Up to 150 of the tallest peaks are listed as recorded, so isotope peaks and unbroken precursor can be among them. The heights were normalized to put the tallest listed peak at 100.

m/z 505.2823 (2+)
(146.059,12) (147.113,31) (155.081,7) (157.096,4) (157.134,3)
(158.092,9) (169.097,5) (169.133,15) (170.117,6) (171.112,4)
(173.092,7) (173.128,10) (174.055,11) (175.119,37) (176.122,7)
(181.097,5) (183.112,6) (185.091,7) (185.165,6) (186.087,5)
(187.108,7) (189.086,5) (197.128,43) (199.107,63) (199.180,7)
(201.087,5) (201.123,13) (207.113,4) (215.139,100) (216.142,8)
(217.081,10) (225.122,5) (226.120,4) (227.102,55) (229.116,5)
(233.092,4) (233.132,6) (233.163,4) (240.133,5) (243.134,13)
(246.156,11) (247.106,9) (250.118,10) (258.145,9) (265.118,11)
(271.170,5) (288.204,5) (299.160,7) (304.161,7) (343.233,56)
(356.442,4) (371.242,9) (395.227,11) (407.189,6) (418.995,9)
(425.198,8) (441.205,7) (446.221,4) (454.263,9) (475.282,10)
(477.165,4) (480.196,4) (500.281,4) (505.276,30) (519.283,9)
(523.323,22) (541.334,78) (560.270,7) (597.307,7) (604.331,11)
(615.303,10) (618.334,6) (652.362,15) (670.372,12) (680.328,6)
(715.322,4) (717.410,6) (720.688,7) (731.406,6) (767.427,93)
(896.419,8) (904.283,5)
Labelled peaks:
y_1	147.113
a_2	215.139
a_2 13C	216.142
b_2-H2O	225.122
b_2	243.134
y_5++	271.170
y_3	343.233
int(PTPV)	395.227
y_5-H2O	523.323
y_5	541.334
y_6-H2O	652.362
y_6	670.372
y_7	767.427
Call: ELPEPTPVK (99%)
PTMs: none | Monoisotopic mass: 1008.5492 Da | Error: +0.9 ppm | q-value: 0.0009 | Protein match: Bromodomain adjacent to zinc finger domain protein 1A (BAZ1A, Q9NRL2) | Species: Homo sapiens

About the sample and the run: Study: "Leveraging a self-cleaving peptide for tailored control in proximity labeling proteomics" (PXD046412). Species sampled: Homo sapiens. Sample details: material: cells; extract: streptavidin pull-down of biotinylated proteins. Proteolytic enzyme: trypsin. Acquisition instrument: Q Exactive HF. Multiply charged fragments may be listed at their singly charged m/z, since the data were charge-deconvoluted.